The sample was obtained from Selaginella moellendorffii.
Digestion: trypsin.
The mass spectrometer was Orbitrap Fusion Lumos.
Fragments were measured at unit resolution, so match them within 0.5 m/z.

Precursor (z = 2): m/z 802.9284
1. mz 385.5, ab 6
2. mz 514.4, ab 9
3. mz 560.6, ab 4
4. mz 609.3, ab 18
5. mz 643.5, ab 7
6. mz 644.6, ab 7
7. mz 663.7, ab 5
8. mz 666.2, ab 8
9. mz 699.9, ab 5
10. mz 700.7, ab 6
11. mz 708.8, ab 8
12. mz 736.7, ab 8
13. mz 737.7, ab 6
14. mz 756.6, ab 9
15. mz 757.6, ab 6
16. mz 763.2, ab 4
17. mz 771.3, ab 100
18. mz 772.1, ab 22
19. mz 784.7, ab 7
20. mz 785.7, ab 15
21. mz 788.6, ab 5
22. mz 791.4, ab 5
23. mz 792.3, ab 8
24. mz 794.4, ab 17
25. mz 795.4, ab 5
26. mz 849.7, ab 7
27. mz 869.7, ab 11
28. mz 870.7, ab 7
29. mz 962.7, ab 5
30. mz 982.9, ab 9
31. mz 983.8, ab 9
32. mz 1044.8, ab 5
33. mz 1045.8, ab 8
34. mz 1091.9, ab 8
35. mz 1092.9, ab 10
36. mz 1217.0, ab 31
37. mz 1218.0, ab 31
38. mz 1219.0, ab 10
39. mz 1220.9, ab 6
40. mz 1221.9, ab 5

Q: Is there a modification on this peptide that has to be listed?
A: Yes, it is modified: acetylation on the N-terminus and oxidation on M1.

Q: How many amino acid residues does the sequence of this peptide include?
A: 13 residues long.

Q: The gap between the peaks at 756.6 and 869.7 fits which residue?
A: With a residue mass of 113.1, leucine or isoleucine (L/I) matches the gap of 113.1.

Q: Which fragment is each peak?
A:
385.5 → y3 +PIR
514.4 → y4 +E
643.5 → y5 +E
756.6 → y6 +L
869.7 → y7 +L
982.9 → y8 +L
560.6 → y9^2 +H
1217.0 → y10 +P
609.3 → y10^2
708.8 → y12^2 +QA
736.7 → b6
849.7 → b7 +L
962.7 → b8 +L
1091.9 → b9 +E
1220.9 → b10 +E
794.4 → parent-H2O^2
870.7 → y7 13C
1221.9 → b10 13C

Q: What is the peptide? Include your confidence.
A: [+42.0106]-M[+15.9949]QAPHLLLEEPIR 99%

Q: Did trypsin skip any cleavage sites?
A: None present.

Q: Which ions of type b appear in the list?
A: b6, b7, b8, b9 and b10.